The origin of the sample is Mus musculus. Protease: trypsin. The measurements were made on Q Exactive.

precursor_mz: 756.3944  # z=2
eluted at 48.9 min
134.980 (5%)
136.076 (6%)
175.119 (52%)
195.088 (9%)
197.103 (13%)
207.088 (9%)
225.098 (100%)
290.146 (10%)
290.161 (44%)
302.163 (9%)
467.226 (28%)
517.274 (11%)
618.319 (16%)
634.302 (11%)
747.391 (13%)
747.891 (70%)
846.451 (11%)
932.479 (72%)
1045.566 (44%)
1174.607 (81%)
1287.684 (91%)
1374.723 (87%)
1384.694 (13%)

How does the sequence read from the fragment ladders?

The precursor m/z of 756.3944 at charge 2+ translates to a neutral mass of 1510.774 Da.

y ladder from the C-terminus, baseline water + proton = 19.018:
y1 175.119: +156.101 = R
y2 290.146: +115.027 = D
y4 517.274: +227.128 = a mass that would fit A + R, or L/I + N, or Q + V
y5 618.319: +101.045 = T
y 932.479: +314.160 = a mass that would fit K + W
y 1045.566: +113.087 = L/I
y 1174.607: +129.041 = E
y 1287.684: +113.077 = L/I
y 1374.723: +87.039 = S
Difference between MH+ and the last y ion: 137.06 = H

b ions read from the N-terminal end; the starting point is a proton (1.007):
b2 225.098: +224.091 = a mass that would fit H + S
b4 467.226: +242.128 = a mass that would fit E + L/I, or K + N

So far the sequence reads HSLEL{314.160}T{227.128}DR, with masses in place of the unread parts. Any L could be I.

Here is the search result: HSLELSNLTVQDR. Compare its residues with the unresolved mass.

- SNL: calculated 314.159, observed 314.160
- VQ: calculated 227.127, observed 227.128
Whole peptide: calculated 1510.774 Da, measured 1510.774.

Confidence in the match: near certain
Peak labels:
- y1, 175.119
- a2, 197.103
- b2-18, 207.088
- b2, 225.098
- y2, 290.146
- b4, 467.226
- y4, 517.274
- y5, 618.319
- precursor-18^2+, 747.391
- y8, 932.479
- y9, 1045.566
- y10, 1174.607
- y11, 1287.684
- y12, 1374.723